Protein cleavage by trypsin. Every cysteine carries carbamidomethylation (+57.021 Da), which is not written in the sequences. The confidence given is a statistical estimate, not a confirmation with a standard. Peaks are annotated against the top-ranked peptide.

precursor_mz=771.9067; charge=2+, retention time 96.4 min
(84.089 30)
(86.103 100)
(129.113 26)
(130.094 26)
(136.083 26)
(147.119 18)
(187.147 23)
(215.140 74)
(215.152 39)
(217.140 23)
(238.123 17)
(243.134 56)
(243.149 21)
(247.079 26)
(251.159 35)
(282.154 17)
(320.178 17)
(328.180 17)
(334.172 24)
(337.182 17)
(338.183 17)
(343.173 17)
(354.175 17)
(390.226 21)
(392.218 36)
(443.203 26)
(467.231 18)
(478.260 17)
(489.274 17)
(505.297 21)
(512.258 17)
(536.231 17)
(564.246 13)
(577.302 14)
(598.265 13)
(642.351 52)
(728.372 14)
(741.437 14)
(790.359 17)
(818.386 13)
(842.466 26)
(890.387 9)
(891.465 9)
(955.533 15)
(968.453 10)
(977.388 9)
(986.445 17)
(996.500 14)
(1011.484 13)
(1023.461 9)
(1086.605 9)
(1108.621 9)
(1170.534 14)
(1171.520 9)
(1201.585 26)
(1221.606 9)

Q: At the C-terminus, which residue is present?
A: Lysine (K).

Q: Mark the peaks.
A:
ion	m/z
y4	392.218
y5	505.297
y6	642.351
y7	741.437
y8	842.466
y9	955.533
y10	1086.605
y11	1201.585
b2	243.134
a2	215.140
int. TVH	338.183

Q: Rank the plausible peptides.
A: LEVDMLTVHLSSAK
Reliability: 0.99